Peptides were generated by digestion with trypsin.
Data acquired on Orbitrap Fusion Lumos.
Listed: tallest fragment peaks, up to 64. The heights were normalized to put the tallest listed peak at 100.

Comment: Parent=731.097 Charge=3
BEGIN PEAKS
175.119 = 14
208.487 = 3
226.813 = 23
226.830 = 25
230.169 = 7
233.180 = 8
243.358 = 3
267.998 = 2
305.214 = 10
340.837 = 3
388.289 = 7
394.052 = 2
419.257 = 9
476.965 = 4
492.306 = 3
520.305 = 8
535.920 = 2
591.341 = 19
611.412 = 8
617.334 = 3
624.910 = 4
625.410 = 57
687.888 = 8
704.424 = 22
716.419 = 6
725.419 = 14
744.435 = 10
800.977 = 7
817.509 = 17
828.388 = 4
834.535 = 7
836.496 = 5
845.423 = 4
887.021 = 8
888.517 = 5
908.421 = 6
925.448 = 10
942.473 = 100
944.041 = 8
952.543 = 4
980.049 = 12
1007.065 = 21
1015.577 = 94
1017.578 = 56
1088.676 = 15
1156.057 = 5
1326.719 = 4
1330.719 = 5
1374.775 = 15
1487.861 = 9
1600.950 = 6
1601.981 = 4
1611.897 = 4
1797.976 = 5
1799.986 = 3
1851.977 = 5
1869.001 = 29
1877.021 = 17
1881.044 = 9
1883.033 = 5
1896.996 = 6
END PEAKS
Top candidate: [TMTpro]-NTALLK[TMTpro]PNNSNQLR
Conf.: very high
Modified residues: a TMTpro tag on the N-terminus and a TMTpro tag on K6; Calculated mass: 2190.2730 Da; Matched intensity: 48%; Cleavages seen: 11 of 13; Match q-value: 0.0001; Residues whose order the peaks leave open: S10-N11
Annotation: y1+ +R 175.119; y5+ 617.334; y7+ +NN 845.423; y8+ +P 942.473; y9+ +K[TMTpro] 1374.775; y9++ 687.888; y10+ +L 1487.861; y10++ 744.435; y11+ +L 1600.950; y11++ 800.977; y12++ +A 836.496; y13++ +T 887.021; b1+ +[TMTpro]-N 419.257; b2+ +T 520.305; b3+ +A 591.341; b4+ +L 704.424; b5+ +L 817.509; b6++ +K[TMTpro] 625.410; b11++ 888.517; b12++ +Q 952.543; y7-NH3+ 828.388; y8-NH3+ 925.448; b12-NH3++ 944.041; a2+ 492.306; precursor-NH3+++ 725.419; whole tag 305.214